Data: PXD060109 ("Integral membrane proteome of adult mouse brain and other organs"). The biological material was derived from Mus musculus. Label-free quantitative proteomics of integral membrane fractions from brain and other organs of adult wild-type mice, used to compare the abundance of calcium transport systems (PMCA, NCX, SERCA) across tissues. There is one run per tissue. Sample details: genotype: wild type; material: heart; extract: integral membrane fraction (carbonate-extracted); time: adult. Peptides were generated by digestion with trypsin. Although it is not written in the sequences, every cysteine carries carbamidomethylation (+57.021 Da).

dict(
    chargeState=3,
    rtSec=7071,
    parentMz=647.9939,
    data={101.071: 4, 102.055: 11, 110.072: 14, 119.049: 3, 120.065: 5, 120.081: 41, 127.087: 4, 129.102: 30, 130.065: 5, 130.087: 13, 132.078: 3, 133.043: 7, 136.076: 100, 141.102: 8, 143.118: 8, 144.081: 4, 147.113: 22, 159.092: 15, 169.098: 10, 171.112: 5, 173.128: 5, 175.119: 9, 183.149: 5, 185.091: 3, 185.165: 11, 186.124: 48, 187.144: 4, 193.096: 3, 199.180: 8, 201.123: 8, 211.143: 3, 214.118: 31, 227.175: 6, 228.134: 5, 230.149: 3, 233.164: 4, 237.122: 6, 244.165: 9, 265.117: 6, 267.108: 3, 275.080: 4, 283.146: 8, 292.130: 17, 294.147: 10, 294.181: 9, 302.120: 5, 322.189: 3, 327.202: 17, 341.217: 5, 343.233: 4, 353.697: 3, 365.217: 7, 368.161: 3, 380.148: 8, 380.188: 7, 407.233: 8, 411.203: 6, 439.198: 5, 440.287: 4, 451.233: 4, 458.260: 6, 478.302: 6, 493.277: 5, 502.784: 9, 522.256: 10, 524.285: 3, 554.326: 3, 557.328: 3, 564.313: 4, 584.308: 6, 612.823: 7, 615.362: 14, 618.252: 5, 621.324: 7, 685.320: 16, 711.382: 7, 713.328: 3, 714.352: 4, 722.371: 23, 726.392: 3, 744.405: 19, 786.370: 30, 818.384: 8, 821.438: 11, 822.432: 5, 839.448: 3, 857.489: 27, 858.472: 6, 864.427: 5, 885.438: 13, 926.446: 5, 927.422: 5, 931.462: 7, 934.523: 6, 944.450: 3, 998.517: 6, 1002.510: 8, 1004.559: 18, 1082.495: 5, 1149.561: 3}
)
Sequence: NVIINCTELVTYDLM(+15.99)K
P(correct): 99%
PTMs: oxidation on M15; Chemical formula: C84H140N20O28S2; Intensity explained: 48%; Bond coverage: 13 of 15; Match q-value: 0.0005; Protein match: Mitochondrial brown fat uncoupling protein 1 (Ucp1, P12242); Residues: 184-199
Peak annotations: 147.113 y1, 294.147 y2, 407.233 y3, 522.256 y4, 685.320 y5, 786.370 y6, 885.438 y7, 998.517 y8, 214.118 b2, 327.202 b3, 440.287 b4, 554.326 b5, 714.352 b6, 944.450 b8, 129.102 y1-H2O, 130.087 y1-NH3, 230.149 y2-CH4SO, 343.233 y3-CH4SO, 458.260 y4-CH4SO, 621.324 y5-CH4SO, 722.371 y6-CH4SO, 821.438 y7-CH4SO, 934.523 y8-CH4SO, 926.446 b8-H2O, 927.422 b8-NH3, 186.124 a2, 341.217 IIN internal, 380.148 TYD internal, 102.055 immonium E, 133.043 immonium C(cam), 136.076 immonium Y